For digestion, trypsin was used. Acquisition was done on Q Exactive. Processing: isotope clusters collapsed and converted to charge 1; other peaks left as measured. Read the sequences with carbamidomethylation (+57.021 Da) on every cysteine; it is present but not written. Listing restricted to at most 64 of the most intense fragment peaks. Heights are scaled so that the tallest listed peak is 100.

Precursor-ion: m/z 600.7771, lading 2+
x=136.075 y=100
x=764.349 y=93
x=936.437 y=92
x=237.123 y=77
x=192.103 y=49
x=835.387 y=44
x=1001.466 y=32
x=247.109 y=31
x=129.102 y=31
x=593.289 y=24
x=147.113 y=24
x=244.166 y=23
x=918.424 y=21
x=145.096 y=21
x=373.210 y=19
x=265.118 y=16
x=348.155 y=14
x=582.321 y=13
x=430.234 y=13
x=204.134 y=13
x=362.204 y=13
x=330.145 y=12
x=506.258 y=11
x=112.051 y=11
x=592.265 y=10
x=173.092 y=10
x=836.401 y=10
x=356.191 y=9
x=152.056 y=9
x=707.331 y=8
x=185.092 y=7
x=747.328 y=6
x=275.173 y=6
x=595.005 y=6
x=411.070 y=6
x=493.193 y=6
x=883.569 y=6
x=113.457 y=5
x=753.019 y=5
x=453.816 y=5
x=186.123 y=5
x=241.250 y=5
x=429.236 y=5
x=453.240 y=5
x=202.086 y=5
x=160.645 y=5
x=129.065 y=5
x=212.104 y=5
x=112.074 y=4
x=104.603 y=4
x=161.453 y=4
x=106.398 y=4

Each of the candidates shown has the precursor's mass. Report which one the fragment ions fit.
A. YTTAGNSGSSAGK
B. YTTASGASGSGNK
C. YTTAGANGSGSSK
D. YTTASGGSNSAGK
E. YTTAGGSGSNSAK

Choice A, YTTAGNSGSSAGK. Looking at matched b and y ions, we get 11 for A, 5 for B, 6 for C, 8 for D and 7 for E.

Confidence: firm
Matched peaks: 129.065 internal AG, 129.102 y1-H2O, 136.075 Imm-Y, 145.096 internal TA-CO, 147.113 y1, 173.092 internal TA, 186.123 y2-H2O, 204.134 y2, 237.123 a2, 247.109 b2-H2O, 265.118 b2, 275.173 y3, 348.155 b3-H2O, 362.204 y4, 506.258 y6, 592.265 p-NH3^2, 593.289 y7, 707.331 y8, 747.328 y9-NH3, 764.349 y9, 835.387 y10, 918.424 y11-H2O, 936.437 y11